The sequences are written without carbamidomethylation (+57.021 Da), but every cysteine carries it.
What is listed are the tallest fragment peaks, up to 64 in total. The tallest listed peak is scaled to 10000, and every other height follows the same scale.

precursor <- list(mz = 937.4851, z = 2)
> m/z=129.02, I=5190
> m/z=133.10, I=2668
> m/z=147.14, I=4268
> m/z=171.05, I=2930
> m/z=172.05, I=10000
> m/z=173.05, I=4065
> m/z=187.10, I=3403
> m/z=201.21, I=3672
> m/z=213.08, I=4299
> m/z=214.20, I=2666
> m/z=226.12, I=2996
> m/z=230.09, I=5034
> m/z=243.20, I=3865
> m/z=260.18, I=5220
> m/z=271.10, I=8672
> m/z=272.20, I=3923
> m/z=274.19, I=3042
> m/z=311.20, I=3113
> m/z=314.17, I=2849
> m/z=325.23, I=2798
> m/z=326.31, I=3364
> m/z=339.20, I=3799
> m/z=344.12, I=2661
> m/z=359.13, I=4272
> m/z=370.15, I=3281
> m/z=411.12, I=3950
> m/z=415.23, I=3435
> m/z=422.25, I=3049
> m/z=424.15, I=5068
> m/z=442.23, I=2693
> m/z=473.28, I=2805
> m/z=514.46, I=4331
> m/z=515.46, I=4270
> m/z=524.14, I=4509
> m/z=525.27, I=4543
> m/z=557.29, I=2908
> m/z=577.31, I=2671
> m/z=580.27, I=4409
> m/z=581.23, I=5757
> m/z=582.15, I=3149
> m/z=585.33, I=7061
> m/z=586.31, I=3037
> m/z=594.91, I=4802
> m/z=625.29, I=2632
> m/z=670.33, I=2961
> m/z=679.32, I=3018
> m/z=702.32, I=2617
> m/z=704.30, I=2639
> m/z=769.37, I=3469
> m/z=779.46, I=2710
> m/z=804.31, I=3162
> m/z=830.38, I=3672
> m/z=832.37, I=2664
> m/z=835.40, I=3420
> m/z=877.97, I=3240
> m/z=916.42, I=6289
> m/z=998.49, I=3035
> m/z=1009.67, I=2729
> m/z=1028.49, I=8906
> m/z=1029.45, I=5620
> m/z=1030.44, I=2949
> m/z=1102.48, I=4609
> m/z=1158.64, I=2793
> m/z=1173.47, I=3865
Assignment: SWGQLEAWFALPIAER (high)
Theoretical neutral mass: 1872.9523 Da
Intensity explained: 15%
Cleavages seen: 6 of 15
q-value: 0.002
Protein match: Uncharacterized protein (SPN3US_0185, G5DES8)
Organism: Salmonella phage
Neutral mass: 1872.956 Da
Order not fixed by the main ion series: S1-W2, G3-E6, A10-L11, P12-R16
Matched peaks: 585.33 y5, 769.37 y7, 916.42 y8, 1102.48 y9, 1173.47 y10, 274.19 b2, 442.23 b4-NH3, 1158.64 b10-H2O, 586.31 y5 iso1

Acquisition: Derived from Salmonella phage SPN3US. Recorded for this sample: material: cells; medium: M9CA medium with glucose. Cleavage enzyme: trypsin. MS used: Orbitrap Fusion Lumos. Fragment tolerance: 0.5 m/z.